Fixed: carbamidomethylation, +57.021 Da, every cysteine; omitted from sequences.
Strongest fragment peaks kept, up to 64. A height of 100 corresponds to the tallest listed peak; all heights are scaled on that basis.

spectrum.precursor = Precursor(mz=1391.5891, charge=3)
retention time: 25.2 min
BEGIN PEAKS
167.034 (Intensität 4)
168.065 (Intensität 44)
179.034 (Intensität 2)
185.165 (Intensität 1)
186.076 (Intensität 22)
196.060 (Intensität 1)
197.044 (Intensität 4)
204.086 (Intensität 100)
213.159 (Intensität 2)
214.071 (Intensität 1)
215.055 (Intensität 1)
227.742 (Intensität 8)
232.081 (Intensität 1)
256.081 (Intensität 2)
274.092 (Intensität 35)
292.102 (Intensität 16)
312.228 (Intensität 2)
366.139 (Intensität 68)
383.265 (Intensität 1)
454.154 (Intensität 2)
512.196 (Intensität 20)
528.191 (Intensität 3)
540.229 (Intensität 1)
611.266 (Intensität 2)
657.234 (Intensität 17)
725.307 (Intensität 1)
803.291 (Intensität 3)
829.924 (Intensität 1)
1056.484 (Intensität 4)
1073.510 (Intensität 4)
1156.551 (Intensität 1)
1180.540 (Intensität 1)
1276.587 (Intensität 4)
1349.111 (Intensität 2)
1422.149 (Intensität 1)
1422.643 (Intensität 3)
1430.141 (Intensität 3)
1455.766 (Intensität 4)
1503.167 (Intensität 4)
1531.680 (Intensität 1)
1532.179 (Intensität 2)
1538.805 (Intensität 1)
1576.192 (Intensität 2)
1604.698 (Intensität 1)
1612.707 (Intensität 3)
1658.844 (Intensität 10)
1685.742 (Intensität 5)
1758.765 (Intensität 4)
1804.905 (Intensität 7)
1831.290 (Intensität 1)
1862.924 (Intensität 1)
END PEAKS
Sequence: VLVAPPSEEAN(+2715.96)TTK with an M+1 precursor [0.90]
Modifications: an N-glycan of composition HexNAc5Hex6Fuc1NeuAc2 on N11 | Formula: C167H275N23O98 | Calculated monoisotopic mass: 4170.7242 Da
Fragment assignments: oxonium HexNAc 204.09 | oxonium HexHexNAc 366.14 | oxonium HexNAc-2H2O 168.07 | oxonium NeuAc-H2O 274.09 | oxonium HexNAc-H2O 186.08 | oxonium HexHexNAcFuc 512.20 | oxonium HexHexNAcNeuAc 657.23 | oxonium NeuAc 292.10 | Y1 1658.84 | Y1+Fuc 1804.91 | Y0 1455.77 | y10 1073.51 | y10-NH3 1056.48 | oxonium Hex2HexNAc 528.19 | b2 213.16 | b3 312.23 | internal PPSEEA 611.27 | Y1²⁺ 829.92 | internal PPSEE 540.23 | a2 185.17 | b4 383.27

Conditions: The digestion used trypsin. How were the ions fragmented? By HCD.